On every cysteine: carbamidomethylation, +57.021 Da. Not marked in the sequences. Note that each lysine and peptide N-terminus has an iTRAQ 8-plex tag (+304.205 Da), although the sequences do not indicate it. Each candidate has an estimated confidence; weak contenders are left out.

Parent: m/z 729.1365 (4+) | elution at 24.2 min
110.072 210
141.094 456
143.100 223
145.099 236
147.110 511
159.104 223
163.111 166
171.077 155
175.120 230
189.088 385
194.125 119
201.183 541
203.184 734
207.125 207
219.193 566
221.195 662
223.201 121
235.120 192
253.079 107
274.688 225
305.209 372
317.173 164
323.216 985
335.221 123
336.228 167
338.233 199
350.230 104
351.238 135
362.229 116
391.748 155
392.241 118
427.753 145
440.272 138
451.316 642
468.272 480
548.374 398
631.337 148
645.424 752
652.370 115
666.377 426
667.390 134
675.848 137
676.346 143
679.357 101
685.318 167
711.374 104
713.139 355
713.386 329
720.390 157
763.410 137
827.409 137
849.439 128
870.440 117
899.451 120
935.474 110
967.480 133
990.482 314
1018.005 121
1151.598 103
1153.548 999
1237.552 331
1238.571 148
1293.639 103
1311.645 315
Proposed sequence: SASEYGKPAGM[Oxidation]DDTPHPPK
Confidence in the match: moderate, 80%
Other candidates: SASEYGKP[Oxidation]AGMDDTPHPPK (very weak, 15%)
These differ only in where the modification sits.
Protein's organism: Penaeus vannamei; Precursor neutral mass: 2912.517 Da
Fragment matches (first sequence): y1 at 451.316, y2 at 548.374, y2(2+) at 274.688, y3 at 645.424, y3(2+) at 323.216, y4(2+) at 391.748, y5(2+) at 440.272, b1 at 392.241, b4 at 679.357, b6 at 899.451, b7(2+) at 666.377, b13(2+) at 967.480, b14(2+) at 1018.005, precursor-64(4+) at 713.139, H immonium at 110.072, precursor-64(4+) iso1 at 713.386

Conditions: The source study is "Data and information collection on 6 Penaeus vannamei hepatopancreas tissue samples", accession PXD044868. Sampled organism(s): Penaeus vannamei. Peptides were generated by digestion with trypsin. The instrument in this experiment was Q Exactive HF.